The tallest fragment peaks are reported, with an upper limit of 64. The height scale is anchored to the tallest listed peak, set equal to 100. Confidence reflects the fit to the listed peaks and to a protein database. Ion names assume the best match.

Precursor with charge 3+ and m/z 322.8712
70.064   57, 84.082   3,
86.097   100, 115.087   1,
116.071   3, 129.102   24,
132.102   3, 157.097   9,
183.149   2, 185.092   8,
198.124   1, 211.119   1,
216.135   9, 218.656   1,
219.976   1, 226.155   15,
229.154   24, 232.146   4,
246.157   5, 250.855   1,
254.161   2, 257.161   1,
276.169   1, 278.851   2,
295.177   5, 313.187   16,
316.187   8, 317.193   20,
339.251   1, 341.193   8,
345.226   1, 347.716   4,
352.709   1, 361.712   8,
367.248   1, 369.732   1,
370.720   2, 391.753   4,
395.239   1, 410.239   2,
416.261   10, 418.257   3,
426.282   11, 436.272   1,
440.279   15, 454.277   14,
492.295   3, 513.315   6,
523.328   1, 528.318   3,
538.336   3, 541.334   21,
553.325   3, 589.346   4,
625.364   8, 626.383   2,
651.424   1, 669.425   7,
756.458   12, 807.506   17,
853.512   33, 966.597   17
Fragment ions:
  70.06 imm(P)
  84.08 imm(K-NH3)
  86.10 imm(L/I)
  132.10 y1
  157.10 int. PS-CO
  183.15 a2
  185.09 int. PS
  198.12 int. SK-H2O
  216.14 int. SK
  226.16 int. KP
  229.15 y2
  295.18 int. PSK-H2O
  313.19 int. PSK
  316.19 y3
  317.19 parent-NH3³⁺
  369.73 b7²⁺
  410.24 int. PSKP
  418.26 b8²⁺
  523.33 b5
  538.34 int. PSKPK
  541.33 y5
  625.36 int. PSKPKS
  651.42 b6
  669.43 y6
  756.46 y7
  853.51 y8
  966.60 parent
Rank 1: LPSKPKSPL
Estimated probability: 99%
Other contenders: nothing close
PTMs: none; Theoretical neutral mass: 965.5910 Da; Bond coverage: 8 of 8; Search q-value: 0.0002; Protein's organism: Homo sapiens; Neutral mass: 965.592 Da; Order not fixed by the main ion series: none

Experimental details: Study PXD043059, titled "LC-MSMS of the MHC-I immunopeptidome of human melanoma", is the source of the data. Sample species: Homo sapiens. Recorded for this sample: extract: MHC class I immunoprecipitated peptides. The experiment did not involve protease digestion of the sample. Instrument: orbitrap.